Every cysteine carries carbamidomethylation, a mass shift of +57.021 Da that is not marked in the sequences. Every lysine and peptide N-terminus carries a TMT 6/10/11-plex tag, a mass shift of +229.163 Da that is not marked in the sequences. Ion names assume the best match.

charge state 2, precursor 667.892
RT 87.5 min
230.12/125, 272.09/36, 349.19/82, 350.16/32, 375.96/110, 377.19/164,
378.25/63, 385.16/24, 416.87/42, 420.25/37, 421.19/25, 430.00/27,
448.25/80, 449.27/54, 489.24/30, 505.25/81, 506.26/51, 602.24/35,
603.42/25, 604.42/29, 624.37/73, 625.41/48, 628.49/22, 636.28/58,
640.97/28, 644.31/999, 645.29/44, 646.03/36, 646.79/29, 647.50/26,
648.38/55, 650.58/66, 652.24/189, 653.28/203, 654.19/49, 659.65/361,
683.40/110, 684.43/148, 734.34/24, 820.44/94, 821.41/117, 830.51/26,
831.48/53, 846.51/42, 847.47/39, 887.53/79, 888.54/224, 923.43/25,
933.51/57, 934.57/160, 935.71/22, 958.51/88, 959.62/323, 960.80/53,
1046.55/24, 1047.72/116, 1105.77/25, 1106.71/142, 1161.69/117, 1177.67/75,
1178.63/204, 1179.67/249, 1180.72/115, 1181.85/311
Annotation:
- b4+, 652.24
- b1+, 377.19
- y6+, 683.40
- b6+, 820.44
- y9+, 958.51
- a1+, 349.19
- b3+, 505.25
- b2+, 448.25
- y8+, 887.53
- a4+, 624.37
- b7+, 933.51
- a2+, 420.25
- y2-NH3+, 272.09
- y7+, 830.51
- y3-NH3+, 385.16
- b8+, 1046.55
Ranked matches: {"FAGFPALINR": "secure"}
Intensity explained: 19%
Protein: Maltase-glucoamylase (MGAM, O43451)
Organism: Homo sapiens
Observed mass: 1333.769 Da

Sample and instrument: Derived from Homo sapiens. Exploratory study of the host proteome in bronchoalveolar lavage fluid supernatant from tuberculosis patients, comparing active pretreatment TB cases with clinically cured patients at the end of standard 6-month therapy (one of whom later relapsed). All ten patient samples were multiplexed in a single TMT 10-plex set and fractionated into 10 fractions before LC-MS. Experimental condition: material: bronchoalveolar lavage fluid supernatant; mixed groups: active TB pretreatment and end of treatment in one TMT set; extract: albumin and IgG depleted, C18 StageTip fractionated peptides; fraction: fraction 9. Protein cleavage by trypsin. These are CID spectra acquired on Orbitrap Fusion Lumos. Fragment tolerance: 0.5 m/z.